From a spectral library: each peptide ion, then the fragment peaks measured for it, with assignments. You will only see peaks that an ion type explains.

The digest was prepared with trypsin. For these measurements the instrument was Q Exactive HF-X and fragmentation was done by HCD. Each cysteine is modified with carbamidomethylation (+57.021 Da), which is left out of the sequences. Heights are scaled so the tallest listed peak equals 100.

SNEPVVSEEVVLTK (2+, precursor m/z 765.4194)
(102.0566,7) immonium E
(129.1040,10) y1-H2O
(147.1148,15) y1
(169.1358,31) internal PV-CO
(185.0581,21) b2-NH3
(197.1310,34) internal PV
(202.0848,100) b2
(244.0956,7) internal NE
(248.1639,15) y2
(296.2005,15) internal PVV
(314.1021,32) b3-NH3
(331.1287,43) b3
(361.2493,18) y3
(411.1566,13) b4-NH3
(460.3186,14) y4
(510.2250,8) b5-NH3
(527.2536,11) b5
(600.3555,55) y11^2
(626.3239,11) b6
(688.4326,9) y6
(817.4762,12) y7
(904.5100,78) y8
(1003.5802,56) y9
(1102.6508,15) y10
(1199.7036,80) y11
Assignment confidence: 0.99

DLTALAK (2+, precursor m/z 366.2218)
(129.1041,57) y1-H2O
(130.0883,13) y1-NH3
(147.1148,23) y1
(201.1261,100) a2
(218.1533,21) y2
(229.1214,12) b2
(286.1798,13) internal LTA
(331.2386,12) y3
(357.2179,8) precursor-H2O^2
(402.2763,14) y4
(503.3256,50) y5
Assignment confidence: 0.90

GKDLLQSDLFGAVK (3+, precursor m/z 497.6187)
(101.0726,4) immonium Q
(120.0826,100) immonium F
(129.1041,7) y1-H2O
(130.0882,3) y1-NH3
(147.1149,8) y1
(246.1847,6) y2
(317.2226,9) y3
(374.2451,7) y4
(414.2404,5) b4
(521.3154,8) y5
(527.3256,5) b5
(634.4028,3) y6
(749.4297,2) y7
(836.4624,6) y8
Assignment confidence: 0.99